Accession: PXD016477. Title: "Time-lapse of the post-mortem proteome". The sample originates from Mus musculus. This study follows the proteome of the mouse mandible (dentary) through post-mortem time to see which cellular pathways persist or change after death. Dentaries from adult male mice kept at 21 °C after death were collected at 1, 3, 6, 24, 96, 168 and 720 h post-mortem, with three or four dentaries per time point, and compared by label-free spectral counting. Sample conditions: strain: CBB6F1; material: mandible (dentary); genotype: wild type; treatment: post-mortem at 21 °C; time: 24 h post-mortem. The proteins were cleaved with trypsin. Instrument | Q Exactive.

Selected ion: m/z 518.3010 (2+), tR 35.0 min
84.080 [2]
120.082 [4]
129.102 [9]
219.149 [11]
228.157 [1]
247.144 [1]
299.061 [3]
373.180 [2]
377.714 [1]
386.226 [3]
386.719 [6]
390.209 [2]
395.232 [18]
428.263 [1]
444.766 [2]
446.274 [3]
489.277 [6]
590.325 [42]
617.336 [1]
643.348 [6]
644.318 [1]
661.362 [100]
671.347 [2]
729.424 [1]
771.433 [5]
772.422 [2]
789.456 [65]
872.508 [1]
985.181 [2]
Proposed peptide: FVKATVQSR
Chance of being right: 99%
Also possible: n/a
PTMs: none
Molecular formula: C46H78N14O13
Theoretical neutral mass: 1034.5873 Da
Share of listed intensity explained: 91%
Cleavages seen: 6 of 8
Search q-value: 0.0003
Protein: Myosin-1 (Myh1, Q5SX40)
Measured neutral mass: 1034.587 Da
Stretches of unproven order: Q7-R9
Labelled peaks:
  84.08 imm. K-NH3
  120.08 imm. F
  219.15 a(2)
  247.14 b(2)
  373.18 y(3)-NH3
  386.23 y(7)-H2O++
  386.72 y(7)-NH3++
  390.21 y(3)
  395.23 y(7)++
  428.26 b(4)-H2O
  444.77 y(8)++
  446.27 b(4)
  489.28 y(4)
  590.33 y(5)
  643.35 y(6)-H2O
  661.36 y(6)
  772.42 y(7)-NH3
  789.46 y(7)